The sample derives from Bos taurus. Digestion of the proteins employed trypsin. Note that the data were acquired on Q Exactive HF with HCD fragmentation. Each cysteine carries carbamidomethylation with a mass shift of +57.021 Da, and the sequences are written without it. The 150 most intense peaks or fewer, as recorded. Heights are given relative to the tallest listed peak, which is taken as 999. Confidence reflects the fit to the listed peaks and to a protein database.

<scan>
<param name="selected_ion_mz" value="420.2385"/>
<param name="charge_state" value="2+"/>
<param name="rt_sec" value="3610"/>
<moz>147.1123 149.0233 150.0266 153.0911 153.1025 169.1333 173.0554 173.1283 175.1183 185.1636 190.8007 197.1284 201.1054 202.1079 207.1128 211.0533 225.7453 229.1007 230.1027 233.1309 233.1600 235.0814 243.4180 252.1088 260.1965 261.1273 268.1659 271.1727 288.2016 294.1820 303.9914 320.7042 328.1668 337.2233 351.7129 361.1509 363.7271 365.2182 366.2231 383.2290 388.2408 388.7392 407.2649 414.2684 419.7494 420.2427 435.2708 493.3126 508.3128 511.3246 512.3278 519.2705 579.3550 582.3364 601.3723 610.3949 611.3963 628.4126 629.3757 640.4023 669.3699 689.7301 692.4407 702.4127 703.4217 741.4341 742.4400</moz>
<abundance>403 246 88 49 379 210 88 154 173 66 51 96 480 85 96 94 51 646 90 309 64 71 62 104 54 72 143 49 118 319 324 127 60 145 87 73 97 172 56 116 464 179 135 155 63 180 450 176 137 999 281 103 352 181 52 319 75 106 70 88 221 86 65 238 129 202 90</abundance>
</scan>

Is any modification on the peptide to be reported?
Modified: yes (oxidation on M1).

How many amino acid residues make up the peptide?
The peptide has 7 residues.

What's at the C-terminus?
K, that is, lysine.

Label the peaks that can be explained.
  147.1123 y1
  294.1820 y2
  407.2649 y3
  508.3128 y4
  579.3550 y5
  692.4407 y6
  261.1273 b2
  197.1284 b2-CH4SO
  268.1659 b3-CH4SO
  233.1309 a2
  388.2408 prec-CH4SO^2
  420.2427 prec^2
  388.7392 prec-CH4SO^2 iso1

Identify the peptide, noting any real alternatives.
M[+15.9949]LATLFK
Reliability: confident
Alternatives: none in contention

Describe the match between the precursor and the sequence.
m/z (calc) = 420.2384; error = +0.2 ppm.